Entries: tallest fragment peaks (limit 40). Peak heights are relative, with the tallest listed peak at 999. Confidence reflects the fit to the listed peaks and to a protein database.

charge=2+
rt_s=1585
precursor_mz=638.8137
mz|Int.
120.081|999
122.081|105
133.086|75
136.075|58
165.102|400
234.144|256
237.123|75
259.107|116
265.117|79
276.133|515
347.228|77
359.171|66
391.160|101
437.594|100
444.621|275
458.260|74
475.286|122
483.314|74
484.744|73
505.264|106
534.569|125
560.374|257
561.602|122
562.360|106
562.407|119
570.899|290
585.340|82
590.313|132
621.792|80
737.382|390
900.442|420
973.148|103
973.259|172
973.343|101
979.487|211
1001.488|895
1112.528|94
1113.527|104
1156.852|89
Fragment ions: 234.144 is y2 | 347.228 is y3 | 475.286 is y4 | 590.313 is y5 | 737.382 is y6 | 900.442 is y7 | 1001.488 is y8 | 276.133 is b2 | 458.260 is y4-NH3 | 1112.528 is y9-NH3 | 259.107 is b2-NH3 | 359.171 is b3-H2O | 237.123 is int TY-CO | 265.117 is int TY | 391.160 is int FDQ | 120.081 is imm(F) | 136.075 is imm(Y) | 1113.527 is y9-NH3 isotope
Peptide candidates:
- FQTYFDQISK (secure)
PTMs: none
Monoisotopic mass: 1275.6136 Da
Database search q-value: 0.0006
Observed mass: 1275.613 Da
Order not fixed by the main ion series: F1-Q2, S9-K10

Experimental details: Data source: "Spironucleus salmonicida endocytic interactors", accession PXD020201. The sample is from Spironucleus salmonicida. Sample details: extract: native anti-HA co-immunoprecipitation eluate. The digestion used trypsin. The data come from Orbitrap Fusion Lumos.